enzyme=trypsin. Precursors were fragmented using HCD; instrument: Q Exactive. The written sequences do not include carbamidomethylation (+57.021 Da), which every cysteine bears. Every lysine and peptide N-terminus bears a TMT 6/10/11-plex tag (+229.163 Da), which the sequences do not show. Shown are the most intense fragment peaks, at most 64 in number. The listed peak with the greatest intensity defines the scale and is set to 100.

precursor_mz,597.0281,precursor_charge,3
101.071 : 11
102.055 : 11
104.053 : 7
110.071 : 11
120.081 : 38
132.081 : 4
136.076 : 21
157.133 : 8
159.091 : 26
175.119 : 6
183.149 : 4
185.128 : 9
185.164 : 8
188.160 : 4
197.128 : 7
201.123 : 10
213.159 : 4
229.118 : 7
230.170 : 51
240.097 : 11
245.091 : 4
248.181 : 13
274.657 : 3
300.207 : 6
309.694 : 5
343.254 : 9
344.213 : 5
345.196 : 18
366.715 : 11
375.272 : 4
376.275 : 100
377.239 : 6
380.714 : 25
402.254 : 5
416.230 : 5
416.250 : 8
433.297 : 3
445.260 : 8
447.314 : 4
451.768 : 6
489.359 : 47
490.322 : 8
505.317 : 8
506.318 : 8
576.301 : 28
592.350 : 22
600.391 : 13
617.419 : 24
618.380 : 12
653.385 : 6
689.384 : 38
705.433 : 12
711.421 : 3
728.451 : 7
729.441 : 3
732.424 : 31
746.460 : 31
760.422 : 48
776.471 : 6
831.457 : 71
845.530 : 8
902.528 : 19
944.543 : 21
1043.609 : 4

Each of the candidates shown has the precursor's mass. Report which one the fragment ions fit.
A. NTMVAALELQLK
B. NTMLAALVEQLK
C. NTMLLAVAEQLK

Chosen: B (NTMLAALVEQLK). Compare the matched b and y ions: 6 for A, 13 for B and 9 for C.

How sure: secure, 99%
Assigned peaks:
- 101.071: imm(Q)
- 102.055: imm(E)
- 104.053: imm(M)
- 157.133: int LA-CO
- 185.128: int LA
- 185.164: int LV-CO
- 201.123: int VE-CO
- 213.159: int LV
- 229.118: int VE
- 230.170: tag ion
- 344.213: b1
- 376.275: y1
- 445.260: b2
- 489.359: y2
- 506.318: y7-H2O++
- 576.301: b3
- 600.391: y3-NH3
- 617.419: y3
- 689.384: b4
- 728.451: y4-H2O
- 729.441: y4-NH3
- 746.460: y4
- 760.422: b5
- 831.457: b6
- 845.530: y5
- 944.543: b7
- 1043.609: b8
Probable co-eluting peptide: FLQNVALALSEK, charge 3, m/z 597.70; its peaks: b2 490.322, y2 505.317, y3 592.350, b3 618.380, y4 705.433, b4 732.424, y5 776.471, b6 902.528